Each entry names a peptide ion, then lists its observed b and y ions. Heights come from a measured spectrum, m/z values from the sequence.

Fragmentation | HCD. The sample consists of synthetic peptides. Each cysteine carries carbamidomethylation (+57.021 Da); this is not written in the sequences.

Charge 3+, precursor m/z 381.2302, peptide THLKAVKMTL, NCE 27
BEGIN PEAKS
132.102	100.0 (y1)
233.150	16.7 (y2)
239.114	78.8 (b2)
352.198	22.6 (b3)
389.750	17.1 (b7++)
395.746	22.8 (y7++)
452.288	9.1 (y8++)
455.271	18.1 (b8++)
480.293	9.9 (b4)
492.285	27.7 (y4)
505.794	29.9 (b9++)
520.818	10.1 (y9++)
591.353	17.7 (y5)
662.391	11.9 (y6)
END PEAKS

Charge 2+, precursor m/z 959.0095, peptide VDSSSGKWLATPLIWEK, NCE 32
BEGIN PEAKS
147.113	31.0 (y1)
215.103	13.8 (b2)
276.155	27.1 (y2)
302.135	10.0 (b3)
389.167	1.7 (b4)
462.235	100.0 (y3)
476.199	4.4 (b5)
533.220	4.8 (b6)
566.785	2.3 (b11++)
575.319	28.3 (y4)
615.312	6.7 (b12++)
661.315	18.5 (b7)
671.854	4.3 (b13++)
688.403	5.3 (y5)
721.414	2.2 (y12++)
728.396	3.4 (b14++)
764.930	3.0 (y13++)
785.456	63.7 (y6)
808.446	2.7 (y14++)
821.435	2.6 (b15++)
847.394	26.7 (b8)
851.962	11.4 (y15++)
886.503	22.4 (y7)
909.475	6.2 (y16++)
957.540	32.8 (y8)
960.479	17.8 (b9)
1031.516	13.9 (b10)
1070.625	32.0 (y9)
1132.563	21.7 (b11)
1229.616	1.9 (b12)
1256.704	28.9 (y10)
1342.700	11.9 (b13)
1384.799	4.1 (y11)
1441.820	5.0 (y12)
1455.784	10.9 (b14)
1528.852	2.6 (y13)
1641.864	1.9 (b15)
END PEAKS

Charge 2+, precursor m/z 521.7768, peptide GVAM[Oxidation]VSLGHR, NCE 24
BEGIN PEAKS
157.097	9.9 (b2)
175.119	6.9 (y1)
228.134	12.4 (b3)
312.178	4.7 (y2)
334.696	0.4 (y6++)
369.199	19.6 (y3)
375.170	16.3 (b4)
408.213	20.1 (y7++)
434.721	1.4 (b9++)
443.732	100.0 (y8++)
474.238	11.0 (b5)
482.283	13.3 (y4)
493.266	5.2 (y9++)
561.270	3.4 (b6)
569.315	55.5 (y5)
668.384	35.6 (y6)
674.354	2.4 (b7)
731.376	1.4 (b8)
815.419	13.6 (y7)
868.435	5.2 (b9)
886.456	18.8 (y8)
END PEAKS

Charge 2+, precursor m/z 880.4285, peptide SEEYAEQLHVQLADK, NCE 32
BEGIN PEAKS
147.113	21.4 (y1)
217.082	100.0 (b2)
262.140	32.2 (y2)
333.177	32.0 (y3)
346.124	77.7 (b3)
446.261	20.3 (y4)
509.188	12.6 (b4)
574.320	25.8 (y5)
580.225	8.7 (b5)
626.338	6.0 (y11++)
673.388	30.0 (y6)
707.870	16.3 (y12++)
709.268	6.9 (b6)
772.391	8.8 (y13++)
810.447	49.5 (y7)
837.326	6.2 (b7)
923.531	32.2 (y8)
1051.589	14.8 (y9)
1087.469	11.0 (b9)
1180.632	24.1 (y10)
1186.537	10.0 (b10)
1251.669	37.5 (y11)
1314.596	15.4 (b11)
1414.733	9.9 (y12)
1498.717	4.7 (b13)
END PEAKS